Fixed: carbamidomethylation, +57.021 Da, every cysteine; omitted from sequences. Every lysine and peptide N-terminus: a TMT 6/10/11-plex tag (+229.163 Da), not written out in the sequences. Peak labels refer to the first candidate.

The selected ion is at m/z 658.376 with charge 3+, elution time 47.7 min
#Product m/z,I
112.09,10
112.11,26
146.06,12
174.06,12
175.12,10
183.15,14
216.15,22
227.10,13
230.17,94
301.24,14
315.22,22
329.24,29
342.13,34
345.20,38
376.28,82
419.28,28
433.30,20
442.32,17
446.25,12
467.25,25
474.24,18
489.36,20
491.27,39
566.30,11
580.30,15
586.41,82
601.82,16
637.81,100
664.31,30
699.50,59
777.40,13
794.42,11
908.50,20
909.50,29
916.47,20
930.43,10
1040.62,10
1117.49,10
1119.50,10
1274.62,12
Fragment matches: 112.09 Imm-R-NH3, 227.10 internal PE, 230.17 tag ion, 342.13 internal PED, 345.20 b1, 376.28 y1, 446.25 a2, 467.25 b5^2+, 474.24 b2, 489.36 y2, 580.30 b7^2+, 586.41 y3, 637.81 b8^2+, 664.31 b3, 699.50 y4, 777.40 b4, 916.47 b5-NH3, 1040.62 y7, 1274.62 b8
Assignment: DEW[Trp->Kynurenin]LRPEDLPIK (good, 90%)
Mods: oxidation to kynurenine on W3
Elemental formula: C84[13C]8H147N19[15N]2O26
Calculated mass: 1972.1035 Da
Intensity explained: 64%
Taxon: Mus musculus
Observed mass: 1972.106 Da
Residues whose order the peaks leave open: P6-E7

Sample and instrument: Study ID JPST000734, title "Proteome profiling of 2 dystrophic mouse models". Organism: Mus musculus. Experimental condition: strain: C57BL/6 background; material: tibialis anterior muscle; health: mixed: healthy and Duchenne muscular dystrophy models; time: 80 weeks of age; multiplexed genotypes: wild type, mdx, mdx52 (3 mice each); fraction: IEF fraction 30. Protein digestion was performed with trypsin. Which instrument and fragmentation? Q Exactive and HCD.